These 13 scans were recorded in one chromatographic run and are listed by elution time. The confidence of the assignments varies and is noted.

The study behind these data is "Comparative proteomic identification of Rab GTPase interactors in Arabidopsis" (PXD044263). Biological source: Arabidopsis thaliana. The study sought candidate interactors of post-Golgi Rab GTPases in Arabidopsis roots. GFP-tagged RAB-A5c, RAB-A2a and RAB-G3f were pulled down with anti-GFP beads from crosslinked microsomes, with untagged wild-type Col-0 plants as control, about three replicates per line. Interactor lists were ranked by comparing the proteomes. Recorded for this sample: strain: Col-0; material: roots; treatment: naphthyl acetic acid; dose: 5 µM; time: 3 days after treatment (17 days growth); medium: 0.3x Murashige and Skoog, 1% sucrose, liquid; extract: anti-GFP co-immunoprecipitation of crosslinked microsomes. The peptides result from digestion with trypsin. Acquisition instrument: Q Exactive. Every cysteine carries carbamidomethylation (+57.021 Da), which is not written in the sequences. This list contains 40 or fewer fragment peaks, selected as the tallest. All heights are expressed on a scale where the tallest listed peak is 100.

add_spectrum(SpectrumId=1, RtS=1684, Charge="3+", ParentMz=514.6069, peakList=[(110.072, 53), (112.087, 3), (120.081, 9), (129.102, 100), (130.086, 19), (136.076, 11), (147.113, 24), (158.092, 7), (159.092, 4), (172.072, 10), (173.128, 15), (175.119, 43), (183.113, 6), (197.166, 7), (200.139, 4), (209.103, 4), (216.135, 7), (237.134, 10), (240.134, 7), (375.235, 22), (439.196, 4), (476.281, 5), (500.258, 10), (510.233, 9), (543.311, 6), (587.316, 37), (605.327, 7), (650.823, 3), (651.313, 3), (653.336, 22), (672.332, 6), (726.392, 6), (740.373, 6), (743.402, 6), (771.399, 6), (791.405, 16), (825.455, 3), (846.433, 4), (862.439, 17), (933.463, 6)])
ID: KISDVHAWENSKK (prob. 99%)
Explained intensity: 56%; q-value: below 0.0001; Stretches of unproven order: K1-I2, S3-V5, N10-K12
Marked peaks: 147.113 is y1 | 476.281 is y4 | 605.327 is y5 | 791.405 is y6 | 862.439 is y7 | 500.258 is y8^2 | 650.823 is y11^2 | 543.311 is b5 | 129.102 is y1-H2O | 130.086 is y1-NH3 | 587.316 is y5-H2O | 439.196 is internal SDVH | 110.072 is imm H | 159.092 is imm W

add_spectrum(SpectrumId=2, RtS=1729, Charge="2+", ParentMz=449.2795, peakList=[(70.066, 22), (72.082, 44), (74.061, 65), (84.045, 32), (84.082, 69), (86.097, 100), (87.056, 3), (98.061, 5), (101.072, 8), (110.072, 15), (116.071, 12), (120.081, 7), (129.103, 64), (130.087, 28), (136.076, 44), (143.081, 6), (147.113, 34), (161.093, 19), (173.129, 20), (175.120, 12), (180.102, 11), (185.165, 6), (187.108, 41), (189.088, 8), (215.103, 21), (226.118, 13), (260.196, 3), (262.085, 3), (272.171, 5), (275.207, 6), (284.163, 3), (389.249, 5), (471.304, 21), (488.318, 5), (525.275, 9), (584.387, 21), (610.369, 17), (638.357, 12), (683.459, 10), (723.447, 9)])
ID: DVVIAKPR (prob. 99%)
Explained intensity: 45%; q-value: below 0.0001; Stretches of unproven order: D1-V2, A5-K6
Marked peaks: 175.120 is y1 | 272.171 is y2 | 471.304 is y4 | 584.387 is y5 | 683.459 is y6 | 215.103 is b2 | 723.447 is b7 | 187.108 is a2 | 70.066 is imm P | 72.082 is imm V | 84.082 is imm K-NH3 | 86.097 is imm L/I

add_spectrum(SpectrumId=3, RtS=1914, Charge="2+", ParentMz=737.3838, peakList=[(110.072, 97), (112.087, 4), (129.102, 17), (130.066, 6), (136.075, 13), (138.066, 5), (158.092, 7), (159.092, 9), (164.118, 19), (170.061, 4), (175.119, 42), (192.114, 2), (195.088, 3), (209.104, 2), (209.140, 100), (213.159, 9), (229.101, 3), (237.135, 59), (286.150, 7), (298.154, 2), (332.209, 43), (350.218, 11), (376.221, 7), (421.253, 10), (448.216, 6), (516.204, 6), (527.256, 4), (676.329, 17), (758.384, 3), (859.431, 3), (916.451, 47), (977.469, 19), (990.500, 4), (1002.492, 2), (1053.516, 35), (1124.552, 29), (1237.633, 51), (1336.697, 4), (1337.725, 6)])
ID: HVLAHGTYGTVYR (prob. 99%)
Explained intensity: 81%; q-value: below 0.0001; Stretches of unproven order: Y8-Y12
Marked peaks: 175.119 is y1 | 758.384 is y6 | 859.431 is y7 | 916.451 is y8 | 1053.516 is y9 | 527.256 is y9^2 | 1124.552 is y10 | 1237.633 is y11 | 1336.697 is y12 | 237.135 is b2 | 350.218 is b3 | 421.253 is b4 | 158.092 is y1-NH3 | 332.209 is b3-H2O | 209.140 is a2 | 195.088 is internal HG | 209.104 is internal AH | 213.159 is internal VL | 110.072 is imm H | 112.087 is imm R-NH3 | 136.075 is imm Y

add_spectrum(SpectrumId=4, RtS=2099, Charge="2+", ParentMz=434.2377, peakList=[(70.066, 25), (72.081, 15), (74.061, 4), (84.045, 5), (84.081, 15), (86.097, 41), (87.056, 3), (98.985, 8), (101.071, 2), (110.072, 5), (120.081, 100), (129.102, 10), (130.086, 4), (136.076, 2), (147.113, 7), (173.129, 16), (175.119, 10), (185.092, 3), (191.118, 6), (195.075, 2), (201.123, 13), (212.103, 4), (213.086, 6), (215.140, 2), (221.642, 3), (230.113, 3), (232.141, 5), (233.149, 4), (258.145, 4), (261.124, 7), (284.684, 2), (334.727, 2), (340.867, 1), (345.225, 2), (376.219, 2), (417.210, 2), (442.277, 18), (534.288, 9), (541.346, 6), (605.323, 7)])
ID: NPDVPLGR (prob. 99%)
Explained intensity: 35%; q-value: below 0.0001; Stretches of unproven order: N1-P2
Marked peaks: 175.119 is y1 | 232.141 is y2 | 345.225 is y3 | 442.277 is y4 | 221.642 is y4^2 | 541.346 is y5 | 212.103 is b2 | 195.075 is b2-NH3 | 87.056 is a1 | 70.066 is imm P | 72.081 is imm V | 86.097 is imm L/I

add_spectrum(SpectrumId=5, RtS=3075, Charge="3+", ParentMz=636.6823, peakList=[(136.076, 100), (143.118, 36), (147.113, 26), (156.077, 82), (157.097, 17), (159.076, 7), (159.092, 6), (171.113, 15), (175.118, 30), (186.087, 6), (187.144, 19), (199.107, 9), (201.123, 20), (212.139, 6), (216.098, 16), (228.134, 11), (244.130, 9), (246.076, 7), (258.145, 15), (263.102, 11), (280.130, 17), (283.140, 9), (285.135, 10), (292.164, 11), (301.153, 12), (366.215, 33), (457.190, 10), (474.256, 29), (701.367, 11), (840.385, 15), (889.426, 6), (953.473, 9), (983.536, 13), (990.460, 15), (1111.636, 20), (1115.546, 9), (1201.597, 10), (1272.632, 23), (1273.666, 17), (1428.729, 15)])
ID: GLYKPACQVFHLKPLH (prob. 60%)
Marked peaks: 156.077 is y1 | 366.215 is y3 | 171.113 is b2 | 143.118 is a2 | 457.190 is internal PACQ | 136.076 is imm Y

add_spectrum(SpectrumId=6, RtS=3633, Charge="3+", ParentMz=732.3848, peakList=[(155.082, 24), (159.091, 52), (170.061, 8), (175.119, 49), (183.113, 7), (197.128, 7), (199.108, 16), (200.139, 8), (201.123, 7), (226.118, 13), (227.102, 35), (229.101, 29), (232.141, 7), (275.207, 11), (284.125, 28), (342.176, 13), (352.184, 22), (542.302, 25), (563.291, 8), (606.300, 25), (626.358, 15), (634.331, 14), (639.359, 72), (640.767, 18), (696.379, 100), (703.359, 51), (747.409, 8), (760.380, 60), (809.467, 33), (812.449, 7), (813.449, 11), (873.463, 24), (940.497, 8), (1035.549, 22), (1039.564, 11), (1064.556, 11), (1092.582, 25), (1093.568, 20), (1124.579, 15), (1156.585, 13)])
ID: GKVNQVWQVGPELGPGGM[+15.9949]IGR (prob. 99%)
Explained intensity: 69%; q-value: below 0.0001; Stretches of unproven order: G1-V6, G10-E12, G16-I19
Marked peaks: 175.119 is y1 | 232.141 is y2 | 606.300 is y6 | 703.359 is y7 | 352.184 is y7^2 | 760.380 is y8 | 873.463 is y9 | 1156.585 is y12 | 626.358 is b6 | 812.449 is b7 | 940.497 is b8 | 1039.564 is b9 | 542.302 is y6-CH4SO | 639.359 is y7-CH4SO | 696.379 is y8-CH4SO | 809.467 is y9-CH4SO | 1092.582 is y12-CH4SO | 284.125 is internal GPE | 342.176 is internal VNQ | 159.091 is imm W

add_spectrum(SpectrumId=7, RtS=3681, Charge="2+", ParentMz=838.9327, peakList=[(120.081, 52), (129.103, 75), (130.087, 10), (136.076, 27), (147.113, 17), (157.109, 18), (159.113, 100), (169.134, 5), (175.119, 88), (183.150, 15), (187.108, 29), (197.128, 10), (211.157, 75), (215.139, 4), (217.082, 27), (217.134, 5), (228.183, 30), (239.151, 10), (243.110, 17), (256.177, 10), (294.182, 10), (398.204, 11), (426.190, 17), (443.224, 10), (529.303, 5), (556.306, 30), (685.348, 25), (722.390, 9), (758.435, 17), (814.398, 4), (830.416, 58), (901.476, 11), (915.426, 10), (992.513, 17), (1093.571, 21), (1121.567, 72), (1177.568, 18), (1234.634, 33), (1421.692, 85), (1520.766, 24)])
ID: RVPFSYLEEIHMR (prob. 99%)
Explained intensity: 60%; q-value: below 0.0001; Stretches of unproven order: P3-F4, S5-L7, H11-M12
Marked peaks: 175.119 is y1 | 443.224 is y3 | 556.306 is y4 | 685.348 is y5 | 814.398 is y6 | 1177.568 is y9 | 1421.692 is y11 | 1520.766 is y12 | 256.177 is b2 | 992.513 is b8 | 1121.567 is b9 | 1234.634 is b10 | 157.109 is y1-H2O | 426.190 is y3-NH3 | 239.151 is b2-NH3 | 228.183 is a2 | 1093.571 is a9 | 830.416 is precursor-NH3^2 | 169.134 is internal VP-CO | 197.128 is internal VP | 120.081 is imm F | 136.076 is imm Y

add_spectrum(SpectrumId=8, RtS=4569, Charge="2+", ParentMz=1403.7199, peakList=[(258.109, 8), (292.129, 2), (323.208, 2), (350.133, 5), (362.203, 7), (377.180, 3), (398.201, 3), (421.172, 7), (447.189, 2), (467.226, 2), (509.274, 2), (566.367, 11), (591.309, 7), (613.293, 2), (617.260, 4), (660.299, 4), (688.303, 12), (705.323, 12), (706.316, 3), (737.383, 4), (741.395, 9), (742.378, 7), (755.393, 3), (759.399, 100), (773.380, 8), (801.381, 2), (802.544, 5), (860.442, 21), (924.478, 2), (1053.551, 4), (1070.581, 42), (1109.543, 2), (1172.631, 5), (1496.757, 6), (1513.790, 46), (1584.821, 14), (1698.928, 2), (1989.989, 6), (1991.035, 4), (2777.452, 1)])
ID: AGEYVNAIGAYLAPSGTTPLTPATQSQK (prob. 90%)
Explained intensity: 80%; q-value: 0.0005; Stretches of unproven order: A1-E3, V5-A7, I8-L12, P14-T18, P19-L20, P22-A23, T24-Q25, S26-K28
Marked peaks: 362.203 is y3 | 591.309 is y5 | 759.399 is y7 | 860.442 is y8 | 1070.581 is y10 | 1513.790 is y15 | 1584.821 is y16 | 258.109 is b3 | 421.172 is b4 | 705.323 is b7 | 741.395 is y7-H2O | 742.378 is y7-NH3 | 1053.551 is y10-NH3 | 1496.757 is y15-NH3 | 617.260 is b6-NH3 | 801.381 is b8-NH3 | 292.129 is internal GAY | 350.133 is internal GEY | 377.180 is internal YVN | 398.201 is internal PATQ | 613.293 is internal PATQSQ

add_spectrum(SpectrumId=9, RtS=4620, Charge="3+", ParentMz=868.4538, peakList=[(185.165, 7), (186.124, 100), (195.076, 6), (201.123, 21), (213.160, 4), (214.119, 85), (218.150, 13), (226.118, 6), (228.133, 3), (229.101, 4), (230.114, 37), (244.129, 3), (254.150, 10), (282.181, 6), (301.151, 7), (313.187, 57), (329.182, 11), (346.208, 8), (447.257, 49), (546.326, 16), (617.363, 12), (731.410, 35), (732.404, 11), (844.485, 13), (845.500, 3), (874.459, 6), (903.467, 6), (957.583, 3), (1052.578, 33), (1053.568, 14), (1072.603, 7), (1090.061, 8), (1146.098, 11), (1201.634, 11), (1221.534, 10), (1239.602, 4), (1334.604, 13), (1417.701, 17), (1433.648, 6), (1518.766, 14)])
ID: NVVLSIDTDKTSEEDLLNAVTQAK (prob. 99%)
Explained intensity: 76%; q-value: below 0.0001; Stretches of unproven order: N1-V2, L4-K10, T11-E13, A23-K24
Marked peaks: 218.150 is y2 | 346.208 is y3 | 447.257 is y4 | 546.326 is y5 | 617.363 is y6 | 731.410 is y7 | 844.485 is y8 | 957.583 is y9 | 1072.603 is y10 | 1201.634 is y11 | 1518.766 is y14 | 1146.098 is y21^2 | 214.119 is b2 | 313.187 is b3 | 201.123 is y2-NH3 | 329.182 is y3-NH3 | 186.124 is a2 | 185.165 is internal VL-CO | 213.160 is internal VL | 228.133 is internal LN | 230.114 is internal TQ | 244.129 is internal DK | 301.151 is internal TQA

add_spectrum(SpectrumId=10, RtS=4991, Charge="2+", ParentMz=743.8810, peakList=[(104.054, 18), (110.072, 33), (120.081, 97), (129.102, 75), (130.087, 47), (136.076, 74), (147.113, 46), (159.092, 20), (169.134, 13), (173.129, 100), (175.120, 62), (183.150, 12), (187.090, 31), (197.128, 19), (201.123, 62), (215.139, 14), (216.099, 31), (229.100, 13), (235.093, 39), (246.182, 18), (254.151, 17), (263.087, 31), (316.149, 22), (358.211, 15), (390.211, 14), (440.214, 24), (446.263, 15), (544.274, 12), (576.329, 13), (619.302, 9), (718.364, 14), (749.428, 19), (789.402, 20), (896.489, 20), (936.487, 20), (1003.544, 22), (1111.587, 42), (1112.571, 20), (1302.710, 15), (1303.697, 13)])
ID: MMISQFFVLSQR (prob. 99%)
Explained intensity: 28%; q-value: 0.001; Stretches of unproven order: S4-Q5, F7-L9, S10-Q11
Marked peaks: 175.120 is y1 | 390.211 is y3 | 749.428 is y6 | 896.489 is y7 | 1111.587 is y9 | 263.087 is b2 | 235.093 is a2 | 104.054 is imm M | 120.081 is imm F

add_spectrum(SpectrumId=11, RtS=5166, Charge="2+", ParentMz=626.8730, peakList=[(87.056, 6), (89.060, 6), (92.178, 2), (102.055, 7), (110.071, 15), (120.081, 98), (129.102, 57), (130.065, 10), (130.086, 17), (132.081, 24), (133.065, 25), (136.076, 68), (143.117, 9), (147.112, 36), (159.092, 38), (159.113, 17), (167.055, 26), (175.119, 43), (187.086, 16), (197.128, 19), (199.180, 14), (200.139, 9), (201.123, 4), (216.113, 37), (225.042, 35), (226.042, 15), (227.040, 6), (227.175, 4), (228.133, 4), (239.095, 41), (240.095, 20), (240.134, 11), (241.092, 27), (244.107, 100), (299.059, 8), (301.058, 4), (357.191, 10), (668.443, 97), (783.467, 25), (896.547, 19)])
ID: GWLLDPVILAR (prob. 99%)
Explained intensity: 36%; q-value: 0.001; Stretches of unproven order: G1-W2, P6-A10
Marked peaks: 175.119 is y1 | 668.443 is y6 | 783.467 is y7 | 896.547 is y8 | 244.107 is b2 | 357.191 is b3 | 216.113 is a2 | 159.092 is imm W

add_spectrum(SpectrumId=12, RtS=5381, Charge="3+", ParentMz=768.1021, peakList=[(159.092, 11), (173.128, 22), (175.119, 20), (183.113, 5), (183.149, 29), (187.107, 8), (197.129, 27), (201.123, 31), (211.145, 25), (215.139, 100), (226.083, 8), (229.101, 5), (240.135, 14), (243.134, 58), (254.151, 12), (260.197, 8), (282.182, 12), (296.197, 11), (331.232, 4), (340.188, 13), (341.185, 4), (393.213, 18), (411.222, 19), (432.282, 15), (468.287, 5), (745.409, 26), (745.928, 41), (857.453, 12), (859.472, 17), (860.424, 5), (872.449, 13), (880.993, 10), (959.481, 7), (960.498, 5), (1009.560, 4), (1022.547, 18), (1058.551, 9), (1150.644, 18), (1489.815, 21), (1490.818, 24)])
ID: ELVSLLSAPLEKYNDVVTALK (prob. 90%)
Explained intensity: 68%; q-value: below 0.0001; Stretches of unproven order: E1-L2, V3-L5, L6-A8, P9-E11, N14-V17, L20-K21
Marked peaks: 260.197 is y2 | 331.232 is y3 | 432.282 is y4 | 859.472 is y8 | 1022.547 is y9 | 1150.644 is y10 | 1489.815 is y13 | 745.409 is y13^2 | 880.993 is y16^2 | 243.134 is b2 | 411.222 is b4-H2O | 215.139 is a2 | 173.128 is internal SL-CO | 183.113 is internal SL-H2O | 183.149 is internal PL-CO | 187.107 is internal VS | 201.123 is internal SL | 211.145 is internal PL | 282.182 is internal APL | 340.188 is internal PLE | 1490.818 is y13 isotope

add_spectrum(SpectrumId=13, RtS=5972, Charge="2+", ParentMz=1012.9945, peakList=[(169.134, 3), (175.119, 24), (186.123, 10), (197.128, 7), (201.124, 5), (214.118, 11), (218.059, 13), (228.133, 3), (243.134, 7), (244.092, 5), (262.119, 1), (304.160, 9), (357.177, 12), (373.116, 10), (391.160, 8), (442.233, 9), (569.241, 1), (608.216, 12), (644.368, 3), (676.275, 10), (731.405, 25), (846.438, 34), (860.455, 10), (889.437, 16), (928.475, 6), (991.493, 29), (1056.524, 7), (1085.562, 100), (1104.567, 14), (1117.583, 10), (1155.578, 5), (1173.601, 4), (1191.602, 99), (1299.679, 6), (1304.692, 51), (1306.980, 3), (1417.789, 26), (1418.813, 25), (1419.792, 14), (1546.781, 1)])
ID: GCFNELISLMESGLGLER (prob. 99%)
Explained intensity: 56%; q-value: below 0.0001; Stretches of unproven order: G1-C2, F3-E5, G13-L16
Marked peaks: 175.119 is y1 | 304.160 is y2 | 644.368 is y6 | 731.405 is y7 | 860.455 is y8 | 991.493 is y9 | 1104.567 is y10 | 1191.602 is y11 | 1304.692 is y12 | 1417.789 is y13 | 218.059 is b2 | 608.216 is b5 | 1173.601 is y11-H2O | 201.124 is internal IS | 228.133 is internal GLG | 243.134 is internal EL | 244.092 is internal NE | 262.119 is internal FN | 357.177 is internal NEL | 391.160 is internal FNE